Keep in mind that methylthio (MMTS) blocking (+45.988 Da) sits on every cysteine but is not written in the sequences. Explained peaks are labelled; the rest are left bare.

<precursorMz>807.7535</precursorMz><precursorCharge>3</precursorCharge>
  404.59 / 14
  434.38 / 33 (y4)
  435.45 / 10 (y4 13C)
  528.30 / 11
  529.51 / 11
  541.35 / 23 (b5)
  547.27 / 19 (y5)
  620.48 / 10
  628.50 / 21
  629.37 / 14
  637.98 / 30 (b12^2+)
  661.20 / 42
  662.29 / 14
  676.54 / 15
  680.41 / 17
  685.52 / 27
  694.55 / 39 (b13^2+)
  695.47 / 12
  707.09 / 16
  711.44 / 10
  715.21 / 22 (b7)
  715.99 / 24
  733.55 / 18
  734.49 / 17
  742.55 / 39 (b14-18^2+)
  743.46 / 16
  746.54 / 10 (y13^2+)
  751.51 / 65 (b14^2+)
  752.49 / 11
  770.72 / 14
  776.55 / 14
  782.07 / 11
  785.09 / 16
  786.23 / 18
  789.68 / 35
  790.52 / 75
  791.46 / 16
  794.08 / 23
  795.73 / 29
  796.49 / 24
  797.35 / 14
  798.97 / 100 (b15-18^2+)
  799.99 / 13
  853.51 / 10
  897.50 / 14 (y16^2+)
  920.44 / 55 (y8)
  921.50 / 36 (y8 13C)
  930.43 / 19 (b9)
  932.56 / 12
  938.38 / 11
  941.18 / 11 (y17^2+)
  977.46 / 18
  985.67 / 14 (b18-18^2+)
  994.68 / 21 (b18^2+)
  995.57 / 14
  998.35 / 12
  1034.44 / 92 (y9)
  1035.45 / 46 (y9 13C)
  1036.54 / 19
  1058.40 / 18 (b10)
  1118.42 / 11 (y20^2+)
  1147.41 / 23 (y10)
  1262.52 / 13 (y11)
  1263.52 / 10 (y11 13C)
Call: GKIELSSSQQTDINLPYITADK
Confidence: firm, 99%
Lower-ranked matches: none
PTMs: none
Theoretical neutral mass: 2420.2435 Da
Error: -2.0 ppm
Explained intensity: 52%
Neutral mass: 2420.239 Da

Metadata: The proteins had been digested by trypsin. MS instrument: LTQ Orbitrap Velos. MS2 resolution: low (0.5 m/z tolerance).